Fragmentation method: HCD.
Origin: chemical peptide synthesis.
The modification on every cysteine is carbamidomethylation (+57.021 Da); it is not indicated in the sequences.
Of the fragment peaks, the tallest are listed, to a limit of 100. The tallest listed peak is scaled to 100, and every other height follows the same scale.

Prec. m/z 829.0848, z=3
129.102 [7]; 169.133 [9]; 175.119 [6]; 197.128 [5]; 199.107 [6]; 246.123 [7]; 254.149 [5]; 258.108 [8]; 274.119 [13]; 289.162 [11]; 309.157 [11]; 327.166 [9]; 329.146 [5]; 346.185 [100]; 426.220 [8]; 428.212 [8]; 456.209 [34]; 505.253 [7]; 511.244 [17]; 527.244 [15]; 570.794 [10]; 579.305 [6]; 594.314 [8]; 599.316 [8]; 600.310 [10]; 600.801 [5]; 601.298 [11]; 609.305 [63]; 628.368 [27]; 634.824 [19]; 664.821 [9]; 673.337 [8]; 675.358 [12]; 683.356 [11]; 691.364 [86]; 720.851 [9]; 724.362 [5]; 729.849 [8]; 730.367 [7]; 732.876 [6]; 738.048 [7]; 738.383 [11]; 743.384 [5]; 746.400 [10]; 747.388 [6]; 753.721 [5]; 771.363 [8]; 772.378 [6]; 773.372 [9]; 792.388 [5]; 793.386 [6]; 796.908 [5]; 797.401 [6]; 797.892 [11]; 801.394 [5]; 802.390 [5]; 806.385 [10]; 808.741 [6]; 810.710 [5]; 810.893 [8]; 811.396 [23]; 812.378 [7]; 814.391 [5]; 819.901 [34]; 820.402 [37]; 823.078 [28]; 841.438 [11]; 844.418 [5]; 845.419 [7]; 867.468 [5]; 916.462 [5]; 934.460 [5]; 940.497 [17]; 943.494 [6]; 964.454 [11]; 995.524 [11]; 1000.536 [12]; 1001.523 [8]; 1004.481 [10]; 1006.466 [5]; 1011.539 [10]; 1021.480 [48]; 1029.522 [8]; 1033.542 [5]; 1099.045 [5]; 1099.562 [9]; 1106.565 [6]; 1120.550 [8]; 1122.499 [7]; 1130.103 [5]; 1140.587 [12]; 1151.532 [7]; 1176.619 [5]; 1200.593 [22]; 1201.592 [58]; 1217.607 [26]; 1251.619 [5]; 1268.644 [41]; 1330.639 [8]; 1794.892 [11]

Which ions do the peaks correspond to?
175.119 (y1) | 289.162 (y3) | 426.220 (y4) | 594.314 (y6) | 691.364 (y7) | 346.185 (y7^2) | 806.385 (y8) | 964.454 (y10) | 1021.480 (y11) | 511.244 (y11^2) | 1120.550 (y12) | 1217.607 (y13) | 609.305 (y13^2) | 673.337 (y14^2) | 773.372 (y16^2) | 1029.522 (y20^2) | 1106.565 (y22^2) | 738.048 (y22^3) | 274.119 (b2) | 841.438 (b7) | 940.497 (b8) | 1011.539 (b9) | 1140.587 (b10) | 570.794 (b10^2) | 1268.644 (b11) | 634.824 (b11^2) | 683.356 (b12^2) | 732.876 (b13^2) | 1794.892 (b17) | 1099.045 (b21^2) | 1200.593 (y13-NH3) | 600.801 (y13-NH3^2) | 664.821 (y14-NH3^2) | 814.391 (y17-NH3^2) | 724.362 (b6-H2O) | 1251.619 (b11-NH3) | 246.123 (a2) | 823.078 (p-H2O^3) | 169.133 (internal-PV-CO) | 197.128 (internal-PV) | 254.149 (internal-PVG) | 258.108 (internal-EQ) | 329.146 (internal-AEQ) | 428.212 (internal-VAEQ) | 527.244 (internal-PVGGTD) | 738.383 (y22^3 13C)

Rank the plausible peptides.
SWGPWKVVAEQPVGGTDPPAHGGR
Probability correct: 0.99